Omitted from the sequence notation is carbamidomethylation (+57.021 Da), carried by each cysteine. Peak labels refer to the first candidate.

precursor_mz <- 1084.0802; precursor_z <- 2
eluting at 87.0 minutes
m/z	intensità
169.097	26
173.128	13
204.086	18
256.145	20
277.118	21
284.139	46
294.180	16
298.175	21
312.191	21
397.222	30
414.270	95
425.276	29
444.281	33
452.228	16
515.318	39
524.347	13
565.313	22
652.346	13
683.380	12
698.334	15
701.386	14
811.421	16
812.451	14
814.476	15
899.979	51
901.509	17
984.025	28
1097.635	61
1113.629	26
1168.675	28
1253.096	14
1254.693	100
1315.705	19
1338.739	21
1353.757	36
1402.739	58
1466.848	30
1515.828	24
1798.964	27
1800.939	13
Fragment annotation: 414.270 is y4, 1097.635 is y10, 1402.739 is y13, 899.979 is y16(2+), 284.139 is int(PW), 515.318 is y5, 397.222 is int(PWL), 984.025 is y18(2+), 1168.675 is y11, 1798.964 is y16, 169.097 is int(PA), 1515.828 is y14, 565.313 is int(PAPWL), 1338.739 is y13-CH4SO, 298.175 is b3, 312.191 is int(ITP), 256.145 is int(PW-CO), 1315.705 is y12, 901.509 is y8, 294.180 is int(ITP-H2O), 452.228 is int(PAPW), 814.476 is y7, 173.128 is a2, 652.346 is b6
First choice: SLPAPWLSM(ox)APVSWITPGLK, probability 0.99
Precursor mass error: -4.1 ppm | Explained intensity: 64% | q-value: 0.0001 | Neutral mass: 2166.146 Da

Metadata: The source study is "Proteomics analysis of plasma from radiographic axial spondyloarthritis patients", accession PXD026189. The sample originates from Homo sapiens. Conditions of this sample: material: depleted plasma; treatment: adalimumab; clinical group: axial spondyloarthritis, non-responder. Digested with trypsin. Instrument: Q Exactive HF.